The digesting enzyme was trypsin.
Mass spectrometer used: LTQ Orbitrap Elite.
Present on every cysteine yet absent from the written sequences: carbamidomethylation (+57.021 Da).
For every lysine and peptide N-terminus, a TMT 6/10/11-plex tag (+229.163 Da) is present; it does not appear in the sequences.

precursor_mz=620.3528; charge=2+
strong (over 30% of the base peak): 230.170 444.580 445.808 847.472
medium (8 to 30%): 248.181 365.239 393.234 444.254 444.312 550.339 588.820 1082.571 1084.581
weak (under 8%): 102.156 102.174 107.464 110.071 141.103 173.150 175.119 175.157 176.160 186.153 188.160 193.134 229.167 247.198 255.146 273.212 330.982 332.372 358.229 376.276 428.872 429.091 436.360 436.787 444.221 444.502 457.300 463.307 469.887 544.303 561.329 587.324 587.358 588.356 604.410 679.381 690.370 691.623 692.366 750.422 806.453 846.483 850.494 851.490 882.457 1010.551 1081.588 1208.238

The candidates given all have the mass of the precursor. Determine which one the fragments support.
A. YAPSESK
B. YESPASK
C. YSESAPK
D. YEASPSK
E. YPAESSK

Option E, YPAESSK. In terms of matched b and y ions, the counts are 6 for A, 4 for B, 3 for C, 4 for D and 9 for E.

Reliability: 99%
Peak labels:
230.170  cleaved tag
365.239  a1
376.276  y1
393.234  b1
463.307  y2
550.339  y3
561.329  b3
679.381  y4
690.370  b4
750.422  y5
847.472  y6